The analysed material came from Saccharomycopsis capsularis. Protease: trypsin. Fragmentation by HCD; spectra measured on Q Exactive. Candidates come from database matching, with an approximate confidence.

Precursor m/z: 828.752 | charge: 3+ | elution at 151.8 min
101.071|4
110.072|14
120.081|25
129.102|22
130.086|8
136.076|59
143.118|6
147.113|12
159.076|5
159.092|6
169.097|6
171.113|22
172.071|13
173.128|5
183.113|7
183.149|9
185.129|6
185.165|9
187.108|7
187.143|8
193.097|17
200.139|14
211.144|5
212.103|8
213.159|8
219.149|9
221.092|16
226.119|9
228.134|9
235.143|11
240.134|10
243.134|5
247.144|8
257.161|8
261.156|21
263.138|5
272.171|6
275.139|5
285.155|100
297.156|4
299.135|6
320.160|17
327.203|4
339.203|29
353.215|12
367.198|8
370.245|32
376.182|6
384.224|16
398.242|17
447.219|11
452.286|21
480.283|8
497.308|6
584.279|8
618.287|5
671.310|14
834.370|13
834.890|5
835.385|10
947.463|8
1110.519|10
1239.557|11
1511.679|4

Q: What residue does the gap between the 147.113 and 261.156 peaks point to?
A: Between the peaks lies a gap of 114.043, matching asparagine (N), for which the residue mass is 114.043.

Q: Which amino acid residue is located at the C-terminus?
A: Lysine, written K.

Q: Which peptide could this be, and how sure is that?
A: LGNLVGYVSAGTIEYLYSHADNK - 99%

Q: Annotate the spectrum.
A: 110.072 = imm(H) | 129.102 = y1-H2O+ | 130.086 = y1-NH3+ | 136.076 = imm(Y) | 143.118 = a2+ | 147.113 = y1+ | 159.076 = internal SA | 169.097 = internal VS-H2O | 171.113 = b2+ | 172.071 = internal GN | 185.165 = internal LV-CO | 187.108 = internal VS | 193.097 = internal GY-CO | 200.139 = internal NL-CO | 213.159 = internal LV | 221.092 = internal GY | 228.134 = internal NL | 235.143 = internal YV-CO | 243.134 = internal IE | 257.161 = a3+ | 261.156 = y2+ | 263.138 = internal YV | 285.155 = b3+ | 320.160 = internal VGY | 327.203 = internal NLV | 370.245 = a4+ | 376.182 = y3+ | 384.224 = internal GNLV | 398.242 = b4+ | 447.219 = y4+ | 480.283 = b5-NH3+ | 497.308 = b5+ | 584.279 = y5+ | 671.310 = y6+ | 834.370 = y7+ | 834.890 = y15++ | 947.463 = y8+ | 1110.519 = y9+ | 1239.557 = y10+

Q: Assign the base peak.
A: m/z 285.155 is due to b3+, that is, the first 3 residues (LGN), charge 1+.

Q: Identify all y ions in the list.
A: y1, y2, y3, y4, y5, y6, y7, y8, y9, y10 and y15.

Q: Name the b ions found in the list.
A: b2, b3, b4 and b5.

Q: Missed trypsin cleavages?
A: Zero missed sites.